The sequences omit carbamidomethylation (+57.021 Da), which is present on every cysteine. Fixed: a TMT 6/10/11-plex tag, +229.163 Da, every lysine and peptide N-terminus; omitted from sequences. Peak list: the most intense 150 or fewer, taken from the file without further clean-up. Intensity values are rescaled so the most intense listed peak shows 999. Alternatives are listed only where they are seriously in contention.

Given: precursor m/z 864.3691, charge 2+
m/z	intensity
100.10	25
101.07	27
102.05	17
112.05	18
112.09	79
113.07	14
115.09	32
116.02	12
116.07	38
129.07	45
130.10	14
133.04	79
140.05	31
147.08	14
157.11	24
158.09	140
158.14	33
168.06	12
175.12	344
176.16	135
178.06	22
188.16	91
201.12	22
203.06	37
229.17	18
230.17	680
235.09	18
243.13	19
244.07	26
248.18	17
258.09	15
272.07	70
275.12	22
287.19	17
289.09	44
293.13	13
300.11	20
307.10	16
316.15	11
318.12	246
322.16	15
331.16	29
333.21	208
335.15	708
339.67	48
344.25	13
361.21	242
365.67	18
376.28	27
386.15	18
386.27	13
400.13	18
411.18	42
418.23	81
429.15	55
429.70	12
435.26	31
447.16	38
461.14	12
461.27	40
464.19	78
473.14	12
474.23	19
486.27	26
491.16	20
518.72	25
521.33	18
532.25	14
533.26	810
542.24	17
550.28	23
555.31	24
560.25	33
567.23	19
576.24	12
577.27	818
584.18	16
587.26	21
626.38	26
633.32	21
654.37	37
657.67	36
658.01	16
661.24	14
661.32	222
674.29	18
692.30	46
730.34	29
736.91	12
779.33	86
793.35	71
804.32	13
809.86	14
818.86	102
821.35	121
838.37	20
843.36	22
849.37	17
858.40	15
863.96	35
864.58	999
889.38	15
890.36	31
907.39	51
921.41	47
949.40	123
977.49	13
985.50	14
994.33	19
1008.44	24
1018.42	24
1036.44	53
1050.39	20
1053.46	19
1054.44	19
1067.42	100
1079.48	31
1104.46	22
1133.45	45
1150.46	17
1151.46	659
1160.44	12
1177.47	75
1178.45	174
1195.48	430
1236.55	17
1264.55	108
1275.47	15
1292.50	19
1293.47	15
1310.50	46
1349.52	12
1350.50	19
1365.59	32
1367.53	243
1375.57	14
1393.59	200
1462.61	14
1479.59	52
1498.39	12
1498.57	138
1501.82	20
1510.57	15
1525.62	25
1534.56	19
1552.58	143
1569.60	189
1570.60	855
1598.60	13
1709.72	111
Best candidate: MGDQCQSDIECR
Confidence: firm, 99%
Modifications: only the fixed ones
Theoretical neutral mass: 1726.7276 Da
Mass error: -2.3 ppm
Share of listed intensity explained: 63%
Bond coverage: 11 of 11
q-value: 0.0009
Source protein: WAP domain-containing protein (NEMVEDRAFT_v1g113727, A7SCV5)
Position in protein: 183-194
Precursor neutral mass: 1726.724 Da
Residues the ladder does not order: none
Peak assignments: 101.07 -> Q immonium, 102.05 -> E immonium, 112.09 -> R-NH3 immonium, 133.04 -> C(cam) immonium, 157.11 -> y_1-H2O, 158.09 -> y_1-NH3, 175.12 -> y_1, 230.17 -> intact tag, 243.13 -> int. IE, 289.09 -> int. QC, 316.15 -> int. SDI, 318.12 -> y_2-NH3, 333.21 -> a_1, 335.15 -> y_2, 361.21 -> b_1, 418.23 -> b_2, 447.16 -> y_3-NH3, 461.14 -> int. GDQC, 464.19 -> y_3, 491.16 -> int. CQSD, 533.26 -> b_3, 560.25 -> y_4-NH3, 577.27 -> y_4, 633.32 -> a_4, 661.32 -> b_4, 674.29 -> y_5-H2O, 692.30 -> y_5, 779.33 -> y_6, 793.35 -> a_5, 804.32 -> b_5-NH3, 821.35 -> b_5, 889.38 -> y_7-H2O, 890.36 -> y_7-NH3, 907.39 -> y_7, 921.41 -> a_6, 949.40 -> b_6, 1008.44 -> a_7, 1018.42 -> b_7-H2O, 1036.44 -> b_7, 1050.39 -> y_8-NH3, 1067.42 -> y_8, 1133.45 -> b_8-H2O, 1151.46 -> b_8, 1177.47 -> y_9-H2O, 1178.45 -> y_9-NH3, 1195.48 -> y_9, 1236.55 -> a_9, 1264.55 -> b_9, 1292.50 -> y_10-H2O, 1293.47 -> y_10-NH3, 1310.50 -> y_10, 1349.52 -> y_11-H2O, 1350.50 -> y_11-NH3, 1365.59 -> a_10, 1367.53 -> y_11, 1375.57 -> b_10-H2O, 1393.59 -> b_10

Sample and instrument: Organism: Nematostella vectensis. The sample: material: decellularized mesoglea (extracellular matrix). Protease used: trypsin. MS instrument: Q Exactive.